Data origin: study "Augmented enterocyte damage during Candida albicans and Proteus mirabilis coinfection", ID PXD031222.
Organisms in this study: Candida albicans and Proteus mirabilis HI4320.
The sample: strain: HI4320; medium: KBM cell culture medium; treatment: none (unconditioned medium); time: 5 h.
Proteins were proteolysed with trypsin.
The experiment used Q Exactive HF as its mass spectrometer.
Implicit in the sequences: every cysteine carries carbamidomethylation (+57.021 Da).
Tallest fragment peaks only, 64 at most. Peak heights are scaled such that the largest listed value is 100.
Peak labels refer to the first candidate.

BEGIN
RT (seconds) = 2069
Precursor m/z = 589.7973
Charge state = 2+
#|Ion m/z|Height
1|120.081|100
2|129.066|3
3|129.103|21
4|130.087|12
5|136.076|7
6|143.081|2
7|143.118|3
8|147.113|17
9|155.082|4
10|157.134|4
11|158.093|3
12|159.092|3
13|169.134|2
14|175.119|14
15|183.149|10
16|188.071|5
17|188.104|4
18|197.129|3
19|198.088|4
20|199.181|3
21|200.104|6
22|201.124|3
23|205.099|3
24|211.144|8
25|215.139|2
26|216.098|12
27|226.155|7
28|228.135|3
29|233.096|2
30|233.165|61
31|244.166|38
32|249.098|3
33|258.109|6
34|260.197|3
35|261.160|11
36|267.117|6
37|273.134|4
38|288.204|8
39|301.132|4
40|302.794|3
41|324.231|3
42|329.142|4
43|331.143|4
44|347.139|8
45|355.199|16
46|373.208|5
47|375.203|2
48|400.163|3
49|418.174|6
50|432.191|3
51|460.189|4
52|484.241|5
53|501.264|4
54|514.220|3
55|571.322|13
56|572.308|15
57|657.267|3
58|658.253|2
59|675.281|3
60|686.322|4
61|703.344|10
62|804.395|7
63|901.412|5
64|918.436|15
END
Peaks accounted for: 120.081 -> imm(F); 129.103 -> y1-H2O; 130.087 -> y1-NH3; 147.113 -> y1; 188.104 -> internal NT-CO; 198.088 -> internal NT-H2O; 200.104 -> internal AQ; 205.099 -> internal TM-CO; 216.098 -> internal NT; 226.155 -> y2-H2O; 228.135 -> internal IN; 233.096 -> internal TM; 233.165 -> a2; 244.166 -> y2; 258.109 -> internal QE; 261.160 -> b2; 331.143 -> internal MAQ; 347.139 -> internal NTM; 355.199 -> y3-H2O; 373.208 -> y3; 375.203 -> b3; 418.174 -> internal NTMA; 432.191 -> internal TMAQ; 460.189 -> internal MAQE; 484.241 -> y4-NH3; 501.264 -> y4; 572.308 -> y5; 686.322 -> y6-NH3; 703.344 -> y6; 804.395 -> y7; 901.412 -> y8-NH3; 918.436 -> y8
Assignment: FINTMAQEPK - near certain, 99%
Formula: C52H83N13O16S
Precursor mass error: -0.1 ppm
Intensity explained: 74%
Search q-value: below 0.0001
Taxon: Proteus mirabilis